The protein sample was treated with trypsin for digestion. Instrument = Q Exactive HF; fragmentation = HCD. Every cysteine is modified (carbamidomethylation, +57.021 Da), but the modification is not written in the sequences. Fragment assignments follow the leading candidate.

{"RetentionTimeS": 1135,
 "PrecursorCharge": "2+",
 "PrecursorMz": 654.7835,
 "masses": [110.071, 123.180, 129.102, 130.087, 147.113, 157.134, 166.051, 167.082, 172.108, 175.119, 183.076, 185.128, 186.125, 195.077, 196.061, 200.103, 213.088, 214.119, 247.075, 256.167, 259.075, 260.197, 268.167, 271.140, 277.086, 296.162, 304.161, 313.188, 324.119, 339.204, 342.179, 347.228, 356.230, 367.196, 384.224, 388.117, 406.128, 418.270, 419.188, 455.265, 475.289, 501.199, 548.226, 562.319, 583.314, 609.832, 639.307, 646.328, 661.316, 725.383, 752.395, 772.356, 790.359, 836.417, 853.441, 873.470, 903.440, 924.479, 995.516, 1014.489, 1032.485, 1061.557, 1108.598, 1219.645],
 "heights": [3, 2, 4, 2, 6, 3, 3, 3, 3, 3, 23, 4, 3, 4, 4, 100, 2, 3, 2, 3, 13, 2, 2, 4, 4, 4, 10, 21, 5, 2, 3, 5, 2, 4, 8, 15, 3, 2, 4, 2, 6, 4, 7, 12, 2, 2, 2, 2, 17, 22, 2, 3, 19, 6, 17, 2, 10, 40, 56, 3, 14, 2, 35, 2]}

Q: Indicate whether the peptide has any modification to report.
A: Yes, specifically oxidation on M2.

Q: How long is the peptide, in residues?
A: Length: 10 residues.

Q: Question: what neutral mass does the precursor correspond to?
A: Neutral mass = 2 × (m/z − 1.00728) = 1307.552 Da.

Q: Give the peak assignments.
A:
* 175.119 = y(1)
* 304.161 = y(2)
* 419.188 = y(3)
* 548.226 = y(4)
* 661.316 = y(5)
* 790.359 = y(6)
* 903.440 = y(7)
* 1032.485 = y(8)
* 277.086 = b(2)
* 406.128 = b(3)
* 213.088 = b(2)-CH4SO
* 259.075 = b(2)-H2O
* 388.117 = b(3)-H2O
* 501.199 = b(4)-H2O

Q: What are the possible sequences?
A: EM[+15.9949]ELELEDER (high)
Likely interfering peptide: AQIAAQYSGASLK, charge 2, m/z 654.35; its peaks: y(1) 147.113, b(2) 200.103, y(2) 260.197, b(3) 313.188, y(3) 347.228, b(4) 384.224, b(5) 455.265, y(5) 475.289, y(6) 562.319, y(7) 725.383, y(8) 853.441, y(9) 924.479, y(10) 995.516, y(11) 1108.598